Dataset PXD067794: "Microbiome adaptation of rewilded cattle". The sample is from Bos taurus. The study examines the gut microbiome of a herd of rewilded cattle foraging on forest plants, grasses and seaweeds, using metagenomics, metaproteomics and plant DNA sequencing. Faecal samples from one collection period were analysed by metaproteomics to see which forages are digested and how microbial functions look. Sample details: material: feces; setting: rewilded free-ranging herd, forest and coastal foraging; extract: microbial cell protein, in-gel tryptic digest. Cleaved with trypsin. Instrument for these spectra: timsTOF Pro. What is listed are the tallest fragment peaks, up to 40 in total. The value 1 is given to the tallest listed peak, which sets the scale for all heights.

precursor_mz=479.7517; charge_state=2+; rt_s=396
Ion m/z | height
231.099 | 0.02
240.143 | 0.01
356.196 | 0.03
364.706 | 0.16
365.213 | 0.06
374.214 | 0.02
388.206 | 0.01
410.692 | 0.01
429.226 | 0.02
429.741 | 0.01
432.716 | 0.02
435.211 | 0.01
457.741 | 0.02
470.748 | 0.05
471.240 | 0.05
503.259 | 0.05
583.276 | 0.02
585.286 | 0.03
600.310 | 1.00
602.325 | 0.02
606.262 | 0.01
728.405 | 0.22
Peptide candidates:
  TEKPEQAR (high, 99%)
Calculated monoisotopic mass: 957.4880 Da
Organism: Bos taurus
Specificity: one end was not made by the enzyme
Residues whose order the peaks leave open: Q6-R8
Fragment assignments:
231.10,b2
356.20,y6-NH3^2
364.71,y6^2
374.21,y3
429.23,y7^2
470.75,precursor-H2O^2
471.24,precursor-NH3^2
503.26,y4
583.28,y5-NH3
585.29,b5
600.31,y5
728.41,y6